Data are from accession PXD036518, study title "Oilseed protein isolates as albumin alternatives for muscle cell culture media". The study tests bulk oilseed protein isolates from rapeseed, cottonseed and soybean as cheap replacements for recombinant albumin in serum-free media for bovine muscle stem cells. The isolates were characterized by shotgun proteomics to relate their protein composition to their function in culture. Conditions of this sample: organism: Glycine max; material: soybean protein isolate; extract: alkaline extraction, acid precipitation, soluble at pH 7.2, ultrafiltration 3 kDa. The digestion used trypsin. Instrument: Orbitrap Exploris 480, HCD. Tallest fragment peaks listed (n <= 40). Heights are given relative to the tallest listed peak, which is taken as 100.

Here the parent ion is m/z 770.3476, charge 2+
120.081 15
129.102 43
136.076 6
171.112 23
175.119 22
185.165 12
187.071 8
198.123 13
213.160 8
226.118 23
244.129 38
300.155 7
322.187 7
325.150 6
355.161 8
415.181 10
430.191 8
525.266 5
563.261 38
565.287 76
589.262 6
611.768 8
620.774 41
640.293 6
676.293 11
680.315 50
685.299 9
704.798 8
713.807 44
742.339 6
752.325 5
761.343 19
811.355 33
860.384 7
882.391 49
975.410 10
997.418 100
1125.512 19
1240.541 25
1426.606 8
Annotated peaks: 997.418 = y8 | 565.287 = y4 | 680.315 = y5 | 882.391 = y7 | 713.807 = y12^2 | 620.774 = y10^2 | 563.261 = y9^2 | 244.129 = int N(+0.98)K | 811.355 = y6 | 1240.541 = y10 | 171.112 = b2 | 175.119 = y1 | 761.343 = prec-H2O^2 | 1125.512 = y9 | 120.081 = immonium F | 676.293 = y11-H2O^2 | 415.181 = b4 | 975.410 = b9 | 685.299 = y11^2 | 430.191 = int GEN(+0.98)K | 704.798 = y12-H2O^2 | 1426.606 = y12 | 187.071 = int GE | 611.768 = y10-H2O^2 | 322.187 = y2 | 300.155 = b3 | 860.384 = b8 | 640.293 = b6-H2O | 525.266 = b5-H2O
Proposed peptides:
#1 IGEN(+0.98)KDAMDGWFR (confidence 99%)
Mods: deamidation on N4
Calculated monoisotopic mass: 1538.6824 Da
Precursor mass error: -1.1 ppm
Bond coverage: 11 of 12
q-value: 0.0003